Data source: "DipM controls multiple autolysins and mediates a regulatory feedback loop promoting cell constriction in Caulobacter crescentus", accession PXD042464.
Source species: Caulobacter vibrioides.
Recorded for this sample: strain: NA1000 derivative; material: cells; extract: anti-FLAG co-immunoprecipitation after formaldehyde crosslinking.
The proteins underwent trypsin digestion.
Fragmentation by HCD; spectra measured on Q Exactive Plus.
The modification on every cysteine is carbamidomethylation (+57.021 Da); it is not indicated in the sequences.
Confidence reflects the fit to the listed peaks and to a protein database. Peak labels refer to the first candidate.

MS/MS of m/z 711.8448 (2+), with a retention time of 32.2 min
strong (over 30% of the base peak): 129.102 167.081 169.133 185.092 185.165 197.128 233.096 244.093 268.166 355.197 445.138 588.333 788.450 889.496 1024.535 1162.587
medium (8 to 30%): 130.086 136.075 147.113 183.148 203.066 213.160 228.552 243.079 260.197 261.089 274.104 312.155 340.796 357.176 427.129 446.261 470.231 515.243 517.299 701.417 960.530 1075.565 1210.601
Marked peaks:
  147.113 y1
  260.197 y2
  446.261 y4
  517.299 y5
  588.333 y6
  701.417 y7
  788.450 y8
  889.496 y9
  960.530 y10
  1075.565 y11
  1162.587 y12
  261.089 b2
  129.102 y1-H2O
  130.086 y1-NH3
  243.079 b2-H2O
  445.138 b4-H2O
  233.096 a2
  203.066 internal SD
  274.104 internal SDA
Sequence: EMSDATSIAAGELK
Estimated probability: 99%
Chemical formula: C58H99N15O24S; Precursor mass error: +3.0 ppm; Share of listed intensity explained: 51%; Source protein: SIMPL family protein (CCNA_02378, A0A0H3CAI1); Position in protein: 222-235; Organism: Caulobacter vibrioides; Observed mass: 1421.675 Da